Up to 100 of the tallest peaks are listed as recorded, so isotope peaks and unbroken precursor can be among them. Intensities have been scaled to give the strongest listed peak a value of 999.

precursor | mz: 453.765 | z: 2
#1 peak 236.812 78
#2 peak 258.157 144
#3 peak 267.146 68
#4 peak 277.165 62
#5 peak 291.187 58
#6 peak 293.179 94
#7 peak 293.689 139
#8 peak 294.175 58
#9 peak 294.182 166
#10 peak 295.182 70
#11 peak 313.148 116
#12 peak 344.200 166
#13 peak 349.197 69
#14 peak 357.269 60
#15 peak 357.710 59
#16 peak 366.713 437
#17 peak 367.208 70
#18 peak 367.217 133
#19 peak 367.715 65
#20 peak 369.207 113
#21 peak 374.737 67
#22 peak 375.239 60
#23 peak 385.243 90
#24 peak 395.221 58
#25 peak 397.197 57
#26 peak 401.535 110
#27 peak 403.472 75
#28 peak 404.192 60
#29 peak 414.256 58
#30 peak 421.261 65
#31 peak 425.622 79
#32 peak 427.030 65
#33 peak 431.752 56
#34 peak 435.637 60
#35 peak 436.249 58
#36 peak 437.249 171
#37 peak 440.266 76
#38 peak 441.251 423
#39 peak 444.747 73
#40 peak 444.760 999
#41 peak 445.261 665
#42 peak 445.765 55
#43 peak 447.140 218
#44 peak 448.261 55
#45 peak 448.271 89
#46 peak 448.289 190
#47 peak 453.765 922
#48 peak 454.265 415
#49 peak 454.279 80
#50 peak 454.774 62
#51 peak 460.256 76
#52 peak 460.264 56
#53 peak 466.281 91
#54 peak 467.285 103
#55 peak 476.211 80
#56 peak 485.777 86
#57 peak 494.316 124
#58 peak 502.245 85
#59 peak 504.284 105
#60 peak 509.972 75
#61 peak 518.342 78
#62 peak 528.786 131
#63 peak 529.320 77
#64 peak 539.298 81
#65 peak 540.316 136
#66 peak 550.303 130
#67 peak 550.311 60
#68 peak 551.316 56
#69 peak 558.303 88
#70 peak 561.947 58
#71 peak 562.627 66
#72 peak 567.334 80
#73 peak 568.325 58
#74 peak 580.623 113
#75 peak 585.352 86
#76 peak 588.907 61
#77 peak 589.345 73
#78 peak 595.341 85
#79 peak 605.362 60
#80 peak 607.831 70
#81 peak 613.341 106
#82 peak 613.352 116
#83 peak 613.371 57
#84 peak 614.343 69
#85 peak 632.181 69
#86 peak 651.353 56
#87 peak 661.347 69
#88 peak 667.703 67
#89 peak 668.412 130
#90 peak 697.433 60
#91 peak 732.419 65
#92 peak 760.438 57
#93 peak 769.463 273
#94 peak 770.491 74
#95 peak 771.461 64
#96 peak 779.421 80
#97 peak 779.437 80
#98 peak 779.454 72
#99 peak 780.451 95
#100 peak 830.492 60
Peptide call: HTKVFFK (prob. 85%); or none of these (prob. 15%)
PTMs: none | Backbone bonds with an ion: 5 of 6 | Observed mass: 905.515 Da | Order not shown by the fragments: F6-K7
Interpreted peaks: 444.760 is precursor-H2O²⁺ | 453.765 is precursor²⁺ | 445.261 is precursor-H2O²⁺+i | 441.251 is y3 | 454.265 is precursor²⁺+i | 769.463 is y6 | 294.182 is y2 | 540.316 is y4 | 668.412 is y5 | 613.341 is b5 | 466.281 is b4 | 448.271 is b4-H2O | 585.352 is a5 | 595.341 is b5-H2O | 295.182 is y2+i | 367.208 is b3 | 349.197 is b3-H2O | 614.343 is b5+i | 375.239 is internal-KVF | 445.765 is precursor-H2O²⁺+2i

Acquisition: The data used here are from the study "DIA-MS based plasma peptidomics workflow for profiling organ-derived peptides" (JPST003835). Species: Mus musculus. Experimental condition: material: muscle; extract: endogenous peptide extract. Protease digestion: not performed. Instrument used: timsTOF HT.